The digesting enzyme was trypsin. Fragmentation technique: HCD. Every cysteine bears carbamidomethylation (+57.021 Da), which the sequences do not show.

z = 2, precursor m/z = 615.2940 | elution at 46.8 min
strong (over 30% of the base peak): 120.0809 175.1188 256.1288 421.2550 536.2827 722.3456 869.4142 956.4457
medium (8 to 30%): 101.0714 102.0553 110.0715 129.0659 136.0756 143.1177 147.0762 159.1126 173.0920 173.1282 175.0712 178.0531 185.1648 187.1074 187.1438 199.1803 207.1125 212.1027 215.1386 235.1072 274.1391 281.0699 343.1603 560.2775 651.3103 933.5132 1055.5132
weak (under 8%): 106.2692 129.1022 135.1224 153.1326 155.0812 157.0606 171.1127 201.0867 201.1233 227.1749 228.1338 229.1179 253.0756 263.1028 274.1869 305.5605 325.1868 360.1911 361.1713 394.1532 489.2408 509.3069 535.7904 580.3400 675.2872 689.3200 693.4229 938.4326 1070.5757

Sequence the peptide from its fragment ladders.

Since the precursor at m/z 615.2940 has charge 2+, its neutral mass is 1228.573 Da.

y ions read from the C-terminal end; the starting point is water plus a proton (19.018):
y1 175.1188: +156.1010 = R
y2 274.1869: +99.0681 = V
y3 421.2550: +147.0681 = F
y4 536.2827: +115.0277 = D
y5 651.3103: +115.0276 = D
y6 722.3456: +71.0353 = A
y7 869.4142: +147.0686 = F
y8 956.4457: +87.0315 = S
y9 1055.5132: +99.0675 = V
Subtracting the last y ion from MH+: 174.07 = maybe S + S

b ions in order from the N-terminus, measured from a proton (1.007):
b2 175.0712: +174.0639 = maybe S + S
b3 274.1391: +99.0679 = V
b4 361.1713: +87.0322 = S

These singly charged ions give only part of the sequence: [174.0639 Da]VSFADDFVR.

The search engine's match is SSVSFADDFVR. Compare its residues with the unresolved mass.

The gap of 174.0639 is SS, calculated 174.064.
Its calculated mass is 1228.572 Da, and the precursor gives 1228.573.

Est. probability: 0.99
Annotation:
  956.4457 y8+
  722.3456 y6+
  869.4142 y7+
  256.1288 b3-H2O+
  175.1188 y1+
  536.2827 y4+
  120.0809 imm. F
  421.2550 y3+
  175.0712 b2+
  651.3103 y5+
  187.1074 internal-SV
  147.0762 a2+
  207.1125 internal-SF-CO
  159.1126 internal-SV-CO
  1055.5132 y9+
  343.1603 b4-H2O+
  235.1072 internal-SF
  274.1391 b3+
  157.0606 b2-H2O+
  361.1713 b4+
  938.4326 y8-H2O+
  263.1028 internal-DF
  274.1869 y2+